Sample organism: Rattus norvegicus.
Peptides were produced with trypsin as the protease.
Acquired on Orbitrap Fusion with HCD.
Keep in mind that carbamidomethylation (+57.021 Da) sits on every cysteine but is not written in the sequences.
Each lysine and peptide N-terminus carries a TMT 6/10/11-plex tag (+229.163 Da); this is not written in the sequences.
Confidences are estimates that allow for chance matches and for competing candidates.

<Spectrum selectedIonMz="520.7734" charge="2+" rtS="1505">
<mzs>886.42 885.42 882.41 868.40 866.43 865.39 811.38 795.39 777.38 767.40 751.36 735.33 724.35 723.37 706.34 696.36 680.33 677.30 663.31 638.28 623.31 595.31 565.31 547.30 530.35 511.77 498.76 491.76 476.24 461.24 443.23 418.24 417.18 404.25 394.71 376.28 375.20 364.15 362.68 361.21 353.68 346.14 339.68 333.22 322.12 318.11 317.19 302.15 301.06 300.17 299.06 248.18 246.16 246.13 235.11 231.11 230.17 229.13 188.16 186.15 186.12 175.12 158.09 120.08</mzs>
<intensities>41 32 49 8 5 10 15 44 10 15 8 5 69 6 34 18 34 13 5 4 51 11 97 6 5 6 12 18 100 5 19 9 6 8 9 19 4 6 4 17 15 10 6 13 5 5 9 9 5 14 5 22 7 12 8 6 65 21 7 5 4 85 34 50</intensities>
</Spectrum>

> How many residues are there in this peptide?
Peptide length = 7 residues.

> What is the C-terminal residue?
R, arginine.

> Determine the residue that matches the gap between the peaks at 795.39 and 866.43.
Observed difference: 71.04. Matching residue: alanine (A). Residue mass: 71.04.

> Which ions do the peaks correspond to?
175.12,y1
246.16,y2
317.19,y3
418.24,y4
565.31,y5
680.33,y6
361.21,b1
476.24,b2
623.31,b3
724.35,b4
795.39,b5
866.43,b6
158.09,y1-NH3
229.13,y2-NH3
300.17,y3-NH3
547.30,y5-H2O
663.31,y6-NH3
706.34,b4-H2O
777.38,b5-H2O
333.22,a1
595.31,a3
696.36,a4
767.40,a5
511.77,precursor-H2O++
346.14,internal DFT-H2O
364.15,internal DFT
120.08,imm(F)
230.17,whole tag

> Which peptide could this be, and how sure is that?
MDFTAAR
Estimated confidence: almost certain

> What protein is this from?
DnaJ homolog subfamily C member 3 (Dnajc3, Q9R0T3), residues 102 to 108.

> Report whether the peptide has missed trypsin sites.
Zero missed sites.

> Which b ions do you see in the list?
b1, b2, b3, b4, b5 and b6.